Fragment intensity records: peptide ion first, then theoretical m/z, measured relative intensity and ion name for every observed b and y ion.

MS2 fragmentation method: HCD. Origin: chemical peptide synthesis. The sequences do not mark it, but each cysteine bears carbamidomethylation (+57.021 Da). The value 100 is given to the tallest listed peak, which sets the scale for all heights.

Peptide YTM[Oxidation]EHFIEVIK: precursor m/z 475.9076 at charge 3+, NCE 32
147.113, 79 (y1)
260.197, 41 (y2)
265.118, 12 (b2)
339.631, 3 (b5(2+))
359.265, 16 (y3)
374.734, 2 (y6(2+))
413.165, 4 (b6(2+))
443.263, 27 (y7(2+))
469.707, 2 (b7(2+))
488.308, 24 (y4)
507.785, 10 (y8(2+))
534.229, 8 (b8(2+))
541.196, 1 (b4)
581.302, 41 (y9(2+))
601.392, 26 (y5)
631.826, 100 (y10(2+))
678.255, 9 (b5)
748.460, 31 (y6)
825.324, 4 (b6)
885.519, 15 (y7)
938.408, 4 (b7)
1014.562, 15 (y8)
1067.450, 13 (b8)
1166.519, 4 (b9)

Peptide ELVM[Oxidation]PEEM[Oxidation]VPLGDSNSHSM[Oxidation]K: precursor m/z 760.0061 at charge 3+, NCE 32
147.113, 8 (y1)
243.134, 47 (b2)
342.202, 22 (b3)
381.180, 12 (y3)
403.677, 6 (y7(2+))
489.238, 16 (b4)
489.701, 5 (y9(2+))
518.239, 8 (y4)
594.769, 41 (y11(2+))
605.271, 8 (y5)
715.333, 5 (b6)
719.314, 5 (y6)
806.346, 17 (y7)
844.376, 13 (b7)
895.390, 48 (y16(2+))
921.373, 6 (y8)
978.395, 44 (y9)
991.411, 14 (b8)
1091.479, 16 (y10)
1188.531, 100 (y11)
1287.600, 6 (y12)

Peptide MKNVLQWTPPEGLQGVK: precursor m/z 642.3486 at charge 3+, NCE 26
147.113, 2 (y1)
246.181, 1 (y2)
260.143, 3 (b2)
293.673, 1 (b5(2+))
303.203, 1 (y3)
357.702, 1 (b6(2+))
374.186, 1 (b3)
414.235, 4 (y8(2+))
431.261, 1 (y4)
450.742, 3 (b7(2+))
462.761, 100 (y9(2+))
473.254, 2 (b4)
501.265, 10 (b8(2+))
513.285, 4 (y10(2+))
544.345, 1 (y5)
549.792, 1 (b9(2+))
586.338, 3 (b5)
598.318, 1 (b10(2+))
601.367, 2 (y6)
606.325, 1 (y11(2+))
670.354, 1 (y12(2+))
714.397, 5 (b6)
730.409, 1 (y7)
827.462, 12 (y8)
897.499, 1 (y16(2+))
900.476, 3 (b7)
924.515, 35 (y9)
1001.524, 9 (b8)
1025.563, 2 (y10)
1211.642, 1 (y11)

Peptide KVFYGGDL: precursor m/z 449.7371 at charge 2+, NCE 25
132.102, 52 (y1)
228.171, 9 (b2)
247.129, 21 (y2)
298.166, 2 (b5(2+))
304.150, 3 (y3)
326.676, 1 (b6(2+))
361.172, 11 (y4)
375.239, 20 (b3)
384.190, 2 (b7(2+))
524.235, 17 (y5)
538.302, 17 (b4)
595.324, 7 (b5)
652.345, 15 (b6)
671.304, 7 (y6)
767.372, 100 (b7)
770.372, 1 (y7)

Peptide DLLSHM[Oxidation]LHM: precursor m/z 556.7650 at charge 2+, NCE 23
150.058, 24 (y1)
229.118, 51 (b2)
287.117, 17 (y2)
342.202, 27 (b3)
342.651, 4 (y5(2+))
386.167, 21 (y6(2+))
400.201, 8 (y3)
429.234, 12 (b4)
442.710, 82 (y7(2+))
482.239, 100 (b8(2+))
499.252, 26 (y8(2+))
566.293, 7 (b5)
684.296, 26 (y5)
713.329, 6 (b6)
771.328, 67 (y6)
826.413, 13 (b7)
884.412, 27 (y7)
963.472, 4 (b8)

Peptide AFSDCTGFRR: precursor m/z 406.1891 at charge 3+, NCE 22
175.119, 1 (y1)
219.113, 6 (b2)
268.159, 1 (y4(2+))
306.145, 1 (b3)
318.682, 1 (y5(2+))
398.698, 9 (y6(2+))
456.211, 5 (y7(2+))
499.727, 100 (y8(2+))
573.261, 14 (y9(2+))

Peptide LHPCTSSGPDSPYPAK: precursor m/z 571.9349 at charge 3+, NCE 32
147.113, 18 (y1)
218.150, 13 (y2)
251.150, 52 (b2)
288.163, 10 (y5(2+))
305.144, 4 (b5(2+))
315.203, 100 (y3)
331.679, 4 (y6(2+))
348.203, 1 (b3)
437.719, 53 (y8(2+))
466.230, 9 (y9(2+))
478.266, 14 (y4)
508.234, 5 (b4)
509.746, 1 (y10(2+))
526.727, 2 (b10(2+))
570.243, 4 (b11(2+))
575.319, 49 (y5)
609.281, 11 (b5)
662.351, 45 (y6)
696.313, 9 (b6)
732.327, 4 (y14(2+))
777.378, 43 (y7)
783.345, 8 (b7)
784.346, 2 (b15(2+))
840.367, 30 (b8)
874.430, 32 (y8)
931.452, 17 (y9)
1018.484, 11 (y10)
1052.447, 4 (b10)
1105.516, 3 (y11)
1139.479, 4 (b11)
1206.564, 2 (y12)
1366.594, 1 (y13)

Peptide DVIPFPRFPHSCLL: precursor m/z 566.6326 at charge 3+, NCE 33
132.102, 18 (y1)
215.103, 100 (b2)
245.186, 11 (y2)
328.187, 9 (b3)
405.217, 6 (y3)
492.249, 4 (y4)
629.308, 8 (y5)
637.329, 11 (y10(2+))
685.856, 97 (y11(2+))
726.360, 6 (y6)
727.356, 2 (b12(2+))
742.398, 24 (y12(2+))
873.429, 2 (y7)
1029.530, 1 (y8)
1126.583, 27 (y9)
1273.651, 4 (y10)
1370.704, 1 (y11)

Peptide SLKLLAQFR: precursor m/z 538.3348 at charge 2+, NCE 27
175.119, 9 (y1)
201.123, 9 (b2)
322.187, 5 (y2)
329.218, 13 (b3)
438.277, 100 (y7(2+))
442.302, 46 (b4)
450.246, 11 (y3)
494.819, 6 (y8(2+))
521.283, 55 (y4)
555.386, 20 (b5)
626.424, 4 (b6)
634.367, 85 (y5)
747.451, 86 (y6)
754.482, 1 (b7)
875.546, 24 (y7)

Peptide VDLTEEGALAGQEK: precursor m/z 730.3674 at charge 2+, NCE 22
147.113, 6 (y1)
215.103, 19 (b2)
276.155, 13 (y2)
328.187, 29 (b3)
404.214, 6 (y3)
429.234, 30 (b4)
461.235, 64 (y4)
516.254, 2 (y10(2+))
532.273, 55 (y5)
558.277, 22 (b5)
566.778, 13 (y11(2+))
623.320, 61 (y12(2+))
645.357, 40 (y6)
680.833, 7 (y13(2+))
687.320, 27 (b6)
716.394, 20 (y7)
744.341, 8 (b7)
773.415, 100 (y8)
815.378, 21 (b8)
902.458, 86 (y9)
928.462, 21 (b9)
999.499, 20 (b10)
1031.500, 75 (y10)
1056.521, 3 (b11)
1132.548, 69 (y11)
1184.579, 4 (b12)
1245.632, 17 (y12)
1313.622, 5 (b13)
1360.659, 7 (y13)

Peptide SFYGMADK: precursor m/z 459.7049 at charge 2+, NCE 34
147.113, 25 (y1)
235.108, 25 (b2)
262.140, 48 (y2)
333.177, 48 (y3)
342.655, 2 (y6(2+))
464.217, 21 (y4)
521.239, 69 (y5)
684.302, 100 (y6)
831.371, 1 (y7)

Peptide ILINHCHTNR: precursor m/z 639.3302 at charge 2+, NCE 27
175.119, 20 (y1)
227.175, 49 (b2)
469.704, 55 (y7(2+))
526.246, 100 (y8(2+))
582.788, 49 (y9(2+))
687.299, 26 (y5)
824.358, 36 (y6)
938.401, 29 (y7)